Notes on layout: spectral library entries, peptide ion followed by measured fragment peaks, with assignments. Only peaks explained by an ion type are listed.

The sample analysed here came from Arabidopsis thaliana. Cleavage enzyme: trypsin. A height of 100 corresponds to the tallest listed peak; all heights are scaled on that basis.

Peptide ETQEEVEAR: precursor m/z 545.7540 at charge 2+
1) 158.092 = 11% = y1-NH3
2) 175.118 = 49% = y1
3) 203.103 = 7% = a2
4) 213.085 = 12% = b2-H2O
5) 230.112 = 9% = int TQ
6) 231.096 = 6% = b2
7) 240.097 = 8% = int QE-H2O
8) 241.080 = 12% = int EE-H2O
9) 246.155 = 52% = y2
10) 258.106 = 5% = int QE
11) 259.091 = 6% = int EE
12) 341.143 = 29% = b3-H2O
13) 375.194 = 55% = y3
14) 421.702 = 24% = y7-H2O^2
15) 474.268 = 61% = y4
16) 603.309 = 62% = y5
17) 714.341 = 10% = y6-H2O
18) 732.350 = 100% = y6
19) 843.385 = 32% = y7-NH3
20) 860.405 = 45% = y7
Confidence: 99%

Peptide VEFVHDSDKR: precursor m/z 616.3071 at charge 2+
1) 158.092 = 4% = y1-NH3
2) 175.119 = 31% = y1
3) 201.123 = 20% = a2
4) 225.097 = 3% = int HD-CO
5) 229.118 = 51% = b2
6) 253.092 = 7% = int HD
7) 285.202 = 3% = y2-H2O
8) 303.213 = 100% = y2
9) 376.185 = 33% = b3
10) 379.182 = 21% = y6^2
11) 428.718 = 17% = y7^2
12) 455.150 = 19% = int HDSD
13) 502.248 = 27% = y8^2
14) 505.271 = 15% = y4
15) 566.775 = 8% = y9^2
16) 620.299 = 34% = y5
17) 727.336 = 8% = b6
18) 757.355 = 79% = y6
19) 856.425 = 33% = y7
20) 929.394 = 36% = b8
21) 1003.489 = 36% = y8
Confidence: 99%

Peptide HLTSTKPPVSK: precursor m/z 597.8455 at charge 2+
1) 147.113 = 3% = y1
2) 187.108 = 4% = int VS
3) 223.155 = 68% = a2
4) 234.143 = 17% = y2
5) 251.150 = 90% = b2
6) 352.198 = 6% = b3
7) 381.213 = 3% = int PPVS
8) 430.265 = 10% = y4
9) 509.310 = 11% = y5-H2O
10) 524.790 = 4% = b10^2
11) 527.318 = 100% = y5
12) 588.838 = 27% = p-H2O^2
13) 668.369 = 12% = b6
14) 756.469 = 5% = y7
15) 843.489 = 12% = y8
16) 926.528 = 11% = y9-H2O
17) 944.542 = 94% = y9
18) 1057.618 = 22% = y10
Confidence: 99%

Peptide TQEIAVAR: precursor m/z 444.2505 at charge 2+
1) 158.092 = 3% = y1-NH3
2) 175.118 = 19% = y1
3) 202.118 = 2% = a2
4) 212.102 = 4% = b2-H2O
5) 229.129 = 5% = y2-NH3
6) 230.113 = 26% = b2
7) 246.156 = 6% = y2
8) 345.223 = 5% = y3
9) 359.154 = 11% = b3
10) 413.235 = 4% = int EIAV
11) 416.259 = 43% = y4
12) 529.345 = 39% = y5
13) 640.381 = 5% = y6-H2O
14) 658.386 = 100% = y6
15) 769.423 = 14% = y7-NH3
16) 786.442 = 6% = y7
Confidence: 99%

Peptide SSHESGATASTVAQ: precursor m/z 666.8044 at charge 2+
1) 147.076 = 62% = y1
2) 201.087 = 31% = y2-NH3
3) 218.113 = 94% = y2
4) 312.129 = 9% = b3
5) 317.181 = 8% = y3
6) 405.673 = 8% = b9-H2O^2
7) 441.172 = 12% = b4
8) 499.708 = 16% = b11-H2O^2
9) 528.204 = 12% = b5
10) 585.228 = 9% = b6
11) 656.263 = 41% = b7
12) 739.296 = 15% = b8-H2O
13) 757.311 = 28% = b8
14) 810.334 = 40% = b9-H2O
15) 828.350 = 33% = b9
16) 897.362 = 23% = b10-H2O
17) 998.421 = 100% = b11-H2O
18) 1016.434 = 13% = b11
19) 1097.490 = 73% = b12-H2O
20) 1115.500 = 14% = b12
21) 1186.527 = 23% = b13
Confidence: 99%

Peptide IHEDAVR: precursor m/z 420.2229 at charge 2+
1) 158.093 = 2% = y1-NH3
2) 175.120 = 22% = y1
3) 223.156 = 10% = a2
4) 239.113 = 3% = int HE-CO
5) 249.098 = 2% = int HE-H2O
6) 251.151 = 24% = b2
7) 257.162 = 2% = y2-NH3
8) 267.108 = 7% = int HE
9) 274.189 = 2% = y2
10) 345.224 = 29% = y3
11) 363.680 = 100% = y6^2
12) 380.189 = 2% = b3
13) 382.138 = 2% = int HED
14) 460.252 = 28% = y4
15) 548.254 = 2% = b5-H2O
16) 571.280 = 5% = y5-H2O
17) 572.271 = 2% = y5-NH3
18) 589.295 = 94% = y5
19) 726.352 = 16% = y6
Confidence: 99%